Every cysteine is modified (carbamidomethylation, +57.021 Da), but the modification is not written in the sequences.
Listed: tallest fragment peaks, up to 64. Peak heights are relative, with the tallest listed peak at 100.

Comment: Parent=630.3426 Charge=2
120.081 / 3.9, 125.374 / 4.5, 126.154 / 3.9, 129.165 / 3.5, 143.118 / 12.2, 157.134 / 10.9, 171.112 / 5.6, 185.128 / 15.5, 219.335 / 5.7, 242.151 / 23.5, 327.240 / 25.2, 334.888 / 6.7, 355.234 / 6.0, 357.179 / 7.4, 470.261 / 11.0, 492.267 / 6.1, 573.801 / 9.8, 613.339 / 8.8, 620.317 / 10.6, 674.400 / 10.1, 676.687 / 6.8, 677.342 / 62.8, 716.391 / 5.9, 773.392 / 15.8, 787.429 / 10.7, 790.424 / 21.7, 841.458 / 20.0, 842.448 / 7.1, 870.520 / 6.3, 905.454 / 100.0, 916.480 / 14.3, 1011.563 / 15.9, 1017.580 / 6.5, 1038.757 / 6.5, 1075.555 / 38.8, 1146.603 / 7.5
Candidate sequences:
1) LAGIDLGQM(+15.99)LGR (confident)
Mods: oxidation on M9; Chemical formula: C53H94N16O17S; Monoisotopic mass: 1258.6704 Da; Mass error: +0.2 ppm; Intensity explained: 81%; Backbone bonds with an ion: 8 of 11; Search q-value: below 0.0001; Species: Ferrimicrobium acidiphilum; Measured neutral mass: 1258.671 Da
Labelled peaks: 143.118 is int(GI-CO), 157.134 is a2, 171.112 is int(GI), 185.128 is b2, 242.151 is b3, 327.240 is a4, 355.234 is b4, 357.179 is int(AGID), 470.261 is b5, 492.267 is y4, 573.801 is y11++, 613.339 is y6-CH4SO, 620.317 is y5, 677.342 is y6, 773.392 is y7-NH3, 790.424 is y7, 841.458 is y8-CH4SO, 905.454 is y8, 1011.563 is y10-CH4SO, 1075.555 is y10, 1146.603 is y11

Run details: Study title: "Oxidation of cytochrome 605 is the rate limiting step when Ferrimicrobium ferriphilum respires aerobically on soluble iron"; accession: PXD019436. Organism(s): Ferrimicrobium acidiphilum DSM 19497. Experimental condition: strain: DSM 19497; material: cells. The proteins were cleaved with trypsin. The mass spectrometer used was Orbitrap Fusion, with HCD as the fragmentation method.